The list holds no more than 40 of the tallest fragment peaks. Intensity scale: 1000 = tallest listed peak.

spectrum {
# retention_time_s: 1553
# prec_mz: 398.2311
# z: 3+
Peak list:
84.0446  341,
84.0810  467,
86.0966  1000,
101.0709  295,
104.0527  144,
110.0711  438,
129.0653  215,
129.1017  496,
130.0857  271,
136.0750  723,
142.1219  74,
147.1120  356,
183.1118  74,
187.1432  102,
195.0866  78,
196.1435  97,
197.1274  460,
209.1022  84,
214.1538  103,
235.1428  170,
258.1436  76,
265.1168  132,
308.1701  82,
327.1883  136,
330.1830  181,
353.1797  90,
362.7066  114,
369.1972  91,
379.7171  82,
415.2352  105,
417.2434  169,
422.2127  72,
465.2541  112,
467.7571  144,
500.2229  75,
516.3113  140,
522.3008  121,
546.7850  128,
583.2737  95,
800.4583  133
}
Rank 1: QIQVAHVAAQK
Confidence in the match: high
Also possible: none close
Formula: C52H89N17O15; Calculated monoisotopic mass: 1191.6724 Da; Error: -0.8 ppm; Explained intensity: 64%; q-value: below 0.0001; Organism: Sparus aurata
Assigned peaks: 84.0446 imm. Q-NH3 | 84.0810 imm. K-NH3 | 86.0966 imm. L/I | 101.0709 a1 | 110.0711 imm. H | 129.1017 y1-H2O | 130.0857 y1-NH3 | 147.1120 y1 | 209.1022 AH internal | 214.1538 a2 | 258.1436 y2-NH3 | 308.1701 VAH internal | 327.1883 y6^2 | 330.1830 b6-H2O^2 | 353.1797 b3-NH3 | 362.7066 y7^2 | 379.7171 b7-H2O^2 | 415.2352 b8-H2O^2 | 417.2434 y4 | 467.7571 y9-NH3^2 | 516.3113 y5 | 522.3008 b5-H2O

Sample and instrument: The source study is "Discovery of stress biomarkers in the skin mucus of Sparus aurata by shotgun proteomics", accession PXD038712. The origin of the sample is Sparus aurata. The sample: material: skin mucus; treatment: repeated net-handling. The peptides result from digestion with trypsin. Analysis was carried out on Q Exactive.